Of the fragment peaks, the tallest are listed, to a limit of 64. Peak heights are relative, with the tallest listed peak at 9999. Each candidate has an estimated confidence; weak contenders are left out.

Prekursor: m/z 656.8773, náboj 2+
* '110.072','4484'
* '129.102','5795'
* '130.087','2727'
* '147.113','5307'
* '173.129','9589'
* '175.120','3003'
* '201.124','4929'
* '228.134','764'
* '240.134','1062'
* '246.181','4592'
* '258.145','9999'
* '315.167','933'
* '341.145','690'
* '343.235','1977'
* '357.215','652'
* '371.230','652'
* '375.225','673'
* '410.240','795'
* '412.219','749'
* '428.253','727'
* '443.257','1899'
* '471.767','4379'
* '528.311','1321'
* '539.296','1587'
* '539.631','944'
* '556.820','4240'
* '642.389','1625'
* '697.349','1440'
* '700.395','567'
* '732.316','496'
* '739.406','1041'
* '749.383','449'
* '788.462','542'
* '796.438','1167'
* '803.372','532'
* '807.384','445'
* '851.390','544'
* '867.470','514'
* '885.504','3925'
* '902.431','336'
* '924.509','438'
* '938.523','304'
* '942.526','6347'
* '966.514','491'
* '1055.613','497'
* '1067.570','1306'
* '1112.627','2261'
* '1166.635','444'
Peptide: SLGLGPGEKVEVK, 99%
Modified residues: none | Monoisotopic mass: 1311.7398 Da | Share of listed intensity explained: 80% | Organism: Mus musculus | Observed mass: 1311.740 Da
Ions assigned: 129.102 y1-H2O+; 130.087 y1-NH3+; 147.113 y1+; 173.129 a2+; 201.124 b2+; 228.134 internal GLG; 240.134 b3-H2O+; 246.181 y2+; 258.145 b3+; 315.167 internal GEK; 341.145 internal GPGE; 343.235 a4+; 357.215 y3-H2O+; 371.230 b4+; 375.225 y3+; 410.240 b5-H2O+; 412.219 internal PGEK; 428.253 b5+; 443.257 y8++; 471.767 y9++; 528.311 y10++; 556.820 y11++; 885.504 y8+; 924.509 y9-H2O+; 938.523 b10+; 942.526 y9+; 1055.613 y10+; 1067.570 b11+; 1112.627 y11+; 1166.635 b12+

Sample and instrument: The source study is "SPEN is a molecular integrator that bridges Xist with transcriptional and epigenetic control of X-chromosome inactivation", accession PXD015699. Organism: Mus musculus. The proteins were cleaved with trypsin. The instrument was Q Exactive HF-X, and the fragmentation method was HCD.